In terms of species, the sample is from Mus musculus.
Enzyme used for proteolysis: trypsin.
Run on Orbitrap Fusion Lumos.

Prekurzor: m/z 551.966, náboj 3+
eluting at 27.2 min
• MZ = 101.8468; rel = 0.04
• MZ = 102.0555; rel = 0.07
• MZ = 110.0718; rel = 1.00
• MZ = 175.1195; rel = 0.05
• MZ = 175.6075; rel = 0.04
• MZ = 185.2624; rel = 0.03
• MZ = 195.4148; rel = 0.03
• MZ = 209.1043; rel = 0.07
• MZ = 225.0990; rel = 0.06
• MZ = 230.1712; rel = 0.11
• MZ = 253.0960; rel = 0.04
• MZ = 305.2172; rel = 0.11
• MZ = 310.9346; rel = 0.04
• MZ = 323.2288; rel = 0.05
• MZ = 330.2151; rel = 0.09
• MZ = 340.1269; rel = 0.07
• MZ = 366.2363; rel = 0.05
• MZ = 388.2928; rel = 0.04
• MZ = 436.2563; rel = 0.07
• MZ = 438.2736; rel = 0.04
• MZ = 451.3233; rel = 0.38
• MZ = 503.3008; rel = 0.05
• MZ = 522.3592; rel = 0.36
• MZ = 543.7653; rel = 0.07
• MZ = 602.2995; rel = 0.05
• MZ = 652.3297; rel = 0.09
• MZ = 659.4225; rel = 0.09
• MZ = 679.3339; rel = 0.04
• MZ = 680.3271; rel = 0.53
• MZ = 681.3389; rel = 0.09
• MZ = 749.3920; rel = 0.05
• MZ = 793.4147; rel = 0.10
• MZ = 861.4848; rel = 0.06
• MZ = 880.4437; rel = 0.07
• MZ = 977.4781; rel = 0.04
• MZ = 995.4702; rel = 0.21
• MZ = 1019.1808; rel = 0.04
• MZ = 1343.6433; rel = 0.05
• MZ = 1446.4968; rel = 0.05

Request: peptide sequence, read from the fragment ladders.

Taking the precursor at m/z 551.966 with its charge of 3+, we get a neutral mass of 1652.876 Da.

We read the y series from the C-terminus, starting from water plus a proton (19.018):
y1 451.3233: +432.3055 = K(+304.21)
y2 522.3592: +71.0359 = A
y3 659.4225: +137.0633 = H
y5 861.4848: +202.0623 = a mass that would fit A + M, or D + S
Intact peptide (MH+) less the final y ion: 792.40 = residues left unassigned

b ions, from the N-terminus, starting at a proton (1.007):
b1 436.2563: +435.2490 = M with the terminal +304.21
b3 680.3271: +244.0708 = a mass that would fit D + E, or M(+15.99) + P
b4 793.4147: +113.0876 = L/I
b5 880.4437: +87.0290 = S
b6 995.4702: +115.0265 = D
Going from the last b ion to the whole peptide (MH+ minus water): 640.40 = residues left unassigned

Putting the steps together: (+304.21)-M<244.0708>LSDHAK(+304.21). This is not a full sequence. Mass does not tell L from I, so L stands for either.

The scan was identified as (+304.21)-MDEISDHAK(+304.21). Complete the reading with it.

Gap 244.0708 -> DE (244.070)
Total: 1652.869 Da calculated, 1652.876 Da from the precursor.

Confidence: firm, 99%
Assigned peaks: E immonium (102.0555), H immonium (110.0718), internal HA (209.1043), internal DH-CO (225.0990), internal DH (253.0960), cleaved tag (305.2172), y3 2+ (330.2151), internal SDH (340.1269), b1 (436.2563), y1 (451.3233), y2 (522.3592), a3 (652.3297), y3 (659.4225), b3 (680.3271), b4 (793.4147), y5 (861.4848), b5 (880.4437), b6 (995.4702)